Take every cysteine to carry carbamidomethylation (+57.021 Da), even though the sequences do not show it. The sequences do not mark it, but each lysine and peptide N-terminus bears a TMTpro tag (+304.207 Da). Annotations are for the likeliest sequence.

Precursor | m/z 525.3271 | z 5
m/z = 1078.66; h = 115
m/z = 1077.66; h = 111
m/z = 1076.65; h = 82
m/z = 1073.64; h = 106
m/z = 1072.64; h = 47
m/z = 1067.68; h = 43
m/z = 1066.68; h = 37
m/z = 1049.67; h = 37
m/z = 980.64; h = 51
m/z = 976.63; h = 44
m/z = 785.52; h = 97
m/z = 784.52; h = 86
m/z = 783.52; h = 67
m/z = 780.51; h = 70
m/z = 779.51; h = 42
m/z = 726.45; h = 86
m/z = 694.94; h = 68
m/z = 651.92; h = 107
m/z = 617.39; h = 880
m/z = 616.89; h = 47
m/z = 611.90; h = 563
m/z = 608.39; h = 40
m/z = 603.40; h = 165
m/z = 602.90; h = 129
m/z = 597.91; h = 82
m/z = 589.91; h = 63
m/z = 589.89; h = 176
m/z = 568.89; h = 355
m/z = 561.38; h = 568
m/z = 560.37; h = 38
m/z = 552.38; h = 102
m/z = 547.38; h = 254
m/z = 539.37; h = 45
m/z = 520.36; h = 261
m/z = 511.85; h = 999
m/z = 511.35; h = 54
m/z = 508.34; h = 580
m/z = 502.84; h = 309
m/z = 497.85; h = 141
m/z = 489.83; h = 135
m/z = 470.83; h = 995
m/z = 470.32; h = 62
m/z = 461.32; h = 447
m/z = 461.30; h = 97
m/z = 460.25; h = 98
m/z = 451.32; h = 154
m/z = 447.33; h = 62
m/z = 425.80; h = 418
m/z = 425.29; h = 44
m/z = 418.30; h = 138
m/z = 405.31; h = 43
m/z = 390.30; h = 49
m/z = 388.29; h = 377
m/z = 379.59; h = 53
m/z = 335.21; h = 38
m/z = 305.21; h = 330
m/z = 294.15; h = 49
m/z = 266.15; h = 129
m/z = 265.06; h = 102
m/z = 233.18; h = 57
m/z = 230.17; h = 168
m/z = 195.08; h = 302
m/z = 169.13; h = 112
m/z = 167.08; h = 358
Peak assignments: 265.06 -> internal PS[Phospho], 305.21 -> intact tag, 379.59 -> y5(3+), 390.30 -> a1, 418.30 -> b1, 425.80 -> b2(2+), 451.32 -> y1, 461.32 -> b3(2+), 470.83 -> y3(2+), 502.84 -> b4-H2O(2+), 508.34 -> y2, 511.85 -> b4(2+), 520.36 -> y4(2+), 552.38 -> b5-H2O(2+), 560.37 -> y5-NH3(2+), 561.38 -> b5(2+), 568.89 -> y5(2+), 602.90 -> b6-H2O(2+), 603.40 -> b6-H2O(2+) 13C, 611.90 -> b6(2+), 651.92 -> b7-NH3(2+), 694.94 -> b8-H3PO4(2+)
What it could be:
1. LKATVTPS[Phospho]PVKGK [98%]
PTMs: phosphorylation on S8; Chemical formula: C92[13C]28H209N20[15N]8O32P; Theoretical neutral mass: 2621.6028 Da; Intensity explained: 58%; Backbone bonds with an ion: 11 of 12; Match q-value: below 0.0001; Source protein: Nuclear ubiquitous casein and cyclin-dependent kinase substrate 1 (NUCKS1, Q9H1E3); Organism: Homo sapiens

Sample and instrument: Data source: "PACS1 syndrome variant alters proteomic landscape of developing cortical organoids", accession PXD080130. The sample comes from Homo sapiens. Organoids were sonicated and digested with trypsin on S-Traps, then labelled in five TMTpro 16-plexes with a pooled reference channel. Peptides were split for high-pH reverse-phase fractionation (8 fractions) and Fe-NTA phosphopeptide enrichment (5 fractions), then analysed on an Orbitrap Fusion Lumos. Sample details: material: cortical organoids. Proteolytic enzyme: trypsin. Fragmentation by HCD; spectra measured on Orbitrap Fusion Lumos.